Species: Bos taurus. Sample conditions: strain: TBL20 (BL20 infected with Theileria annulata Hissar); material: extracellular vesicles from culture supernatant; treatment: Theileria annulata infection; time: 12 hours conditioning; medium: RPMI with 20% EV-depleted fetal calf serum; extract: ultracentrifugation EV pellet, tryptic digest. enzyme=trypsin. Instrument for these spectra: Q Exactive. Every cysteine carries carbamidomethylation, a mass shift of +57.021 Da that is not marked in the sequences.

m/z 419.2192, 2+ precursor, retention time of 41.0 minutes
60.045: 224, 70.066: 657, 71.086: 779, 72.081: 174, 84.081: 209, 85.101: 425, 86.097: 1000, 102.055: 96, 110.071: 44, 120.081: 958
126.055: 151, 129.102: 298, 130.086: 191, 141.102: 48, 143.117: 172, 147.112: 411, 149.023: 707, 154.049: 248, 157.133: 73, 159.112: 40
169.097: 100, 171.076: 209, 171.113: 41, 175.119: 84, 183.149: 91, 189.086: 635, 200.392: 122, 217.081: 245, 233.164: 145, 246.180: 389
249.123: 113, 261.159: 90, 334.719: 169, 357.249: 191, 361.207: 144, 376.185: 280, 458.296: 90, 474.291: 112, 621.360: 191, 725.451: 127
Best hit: SEFLDVK
Reliability: 0.99
Formula: C38H60N8O13
Matched intensity: 55%
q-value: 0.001
Source protein: Signal peptide peptidase like 2A (SPPL2A, A0A3Q1M238)
Neutral mass: 836.424 Da
Peak identities:
86.10  immonium L/I
120.08  immonium F
189.09  a2
147.11  y1
246.18  y2
129.10  y1-H2O
376.19  int(FLD)
217.08  b2
60.05  a1
84.08  immonium K-NH3
130.09  y1-NH3
621.36  y5
72.08  immonium V
233.16  int(FL-CO)
361.21  y3
474.29  y4
102.06  immonium E
261.16  int(FL)